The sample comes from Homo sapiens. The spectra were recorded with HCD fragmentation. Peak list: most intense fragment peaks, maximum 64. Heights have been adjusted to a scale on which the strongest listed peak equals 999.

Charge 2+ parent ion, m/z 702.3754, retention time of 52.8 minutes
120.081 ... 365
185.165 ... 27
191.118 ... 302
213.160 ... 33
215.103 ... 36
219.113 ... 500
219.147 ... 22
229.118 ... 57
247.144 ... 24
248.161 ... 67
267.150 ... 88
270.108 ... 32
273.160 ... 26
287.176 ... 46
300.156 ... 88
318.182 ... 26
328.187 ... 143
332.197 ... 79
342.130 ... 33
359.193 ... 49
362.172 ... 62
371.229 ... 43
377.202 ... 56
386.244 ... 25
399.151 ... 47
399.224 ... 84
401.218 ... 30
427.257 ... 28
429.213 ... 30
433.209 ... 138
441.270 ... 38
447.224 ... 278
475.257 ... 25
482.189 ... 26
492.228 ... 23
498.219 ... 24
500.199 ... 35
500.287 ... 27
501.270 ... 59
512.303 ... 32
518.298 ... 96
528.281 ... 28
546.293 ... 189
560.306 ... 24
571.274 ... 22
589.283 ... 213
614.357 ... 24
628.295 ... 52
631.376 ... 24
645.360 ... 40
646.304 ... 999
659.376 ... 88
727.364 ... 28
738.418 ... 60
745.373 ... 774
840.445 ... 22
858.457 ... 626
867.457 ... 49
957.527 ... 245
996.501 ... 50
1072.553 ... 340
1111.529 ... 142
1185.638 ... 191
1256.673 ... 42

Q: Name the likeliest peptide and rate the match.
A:
1. FALDVIVGPDETK | 0.99

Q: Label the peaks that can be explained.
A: 248.161 y2 +TK, 377.202 y3 +E, 492.228 y4 +D, 589.283 y5 +P, 646.304 y6 +G, 745.373 y7 +V, 858.457 y8 +I, 957.527 y9 +V, 1072.553 y10 +D, 1185.638 y11 +L, 1256.673 y12 +A, 219.113 b2 +FA, 332.197 b3 +L, 447.224 b4 +D, 546.293 b5 +V, 659.376 b6 +I, 359.193 y3-H2O, 571.274 y5-H2O, 628.295 y6-H2O, 727.364 y7-H2O, 840.445 y8-H2O, 429.213 b4-H2O, 528.281 b5-H2O, 191.118 a2, 518.298 a5, 185.165 internal VI-CO, 213.160 internal VI, 215.103 internal DV, 229.118 internal LD, 270.108 internal GPD, 300.156 internal ALD, 328.187 internal LDV, 342.130 internal PDE, 399.151 internal GPDE, 399.224 internal ALDV, 427.257 internal DVIV, 441.270 internal LDVI, 120.081 imm. F

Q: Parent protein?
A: Protocadherin-12 (PCDH12, Q9NPG4), residues 180 to 192.

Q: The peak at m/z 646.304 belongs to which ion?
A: The peak at m/z 646.304 belongs to y6, i.e. the last 6 residues (GPDETK), charge 1+.

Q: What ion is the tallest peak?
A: That peak, m/z 646.304, is y6: the last 6 residues (GPDETK), charge 1+.